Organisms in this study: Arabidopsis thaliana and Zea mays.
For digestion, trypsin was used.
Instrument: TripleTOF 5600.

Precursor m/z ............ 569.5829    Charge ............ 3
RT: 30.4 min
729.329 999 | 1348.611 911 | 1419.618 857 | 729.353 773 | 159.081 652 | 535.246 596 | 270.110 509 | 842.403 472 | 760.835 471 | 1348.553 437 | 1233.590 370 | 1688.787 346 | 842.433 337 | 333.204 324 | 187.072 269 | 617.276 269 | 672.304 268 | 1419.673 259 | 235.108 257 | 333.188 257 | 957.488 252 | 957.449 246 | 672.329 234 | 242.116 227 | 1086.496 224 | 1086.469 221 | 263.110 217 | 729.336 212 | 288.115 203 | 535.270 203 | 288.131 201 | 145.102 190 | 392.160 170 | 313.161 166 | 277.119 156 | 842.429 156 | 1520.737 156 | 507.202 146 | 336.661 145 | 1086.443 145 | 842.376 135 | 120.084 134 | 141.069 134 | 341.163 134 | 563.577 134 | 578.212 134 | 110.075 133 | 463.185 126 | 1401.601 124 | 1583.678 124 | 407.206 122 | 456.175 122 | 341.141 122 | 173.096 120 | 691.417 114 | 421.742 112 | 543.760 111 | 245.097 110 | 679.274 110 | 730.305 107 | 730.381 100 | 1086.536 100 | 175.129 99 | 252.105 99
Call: DATADFEDIGHSDSAR
Confidence: 99%
Other contenders: none
Formula: C69H103N21O30; Precursor mass error: +5.2 ppm; Explained intensity: 51%; Bond coverage: 11 of 15; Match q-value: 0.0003; Precursor neutral mass: 1705.727 Da
Peak identities: 333.188 y3+; 535.246 y5+; 672.304 y6+; 336.661 y6++; 729.329 y7+; 842.403 y8+; 957.449 y9+; 1086.469 y10+; 543.760 y10++; 1233.590 y11+; 617.276 y11++; 1348.553 y12+; 1419.618 y13+; 760.835 y14++; 187.072 b2+; 288.115 b3+; 1401.601 y13-H2O+; 270.110 b3-H2O+; 341.141 b4-H2O+; 456.175 b5-H2O+; 159.081 a2+; 563.577 prec-H2O+++; 277.119 internal FE; 463.185 internal ADFE; 120.084 F immonium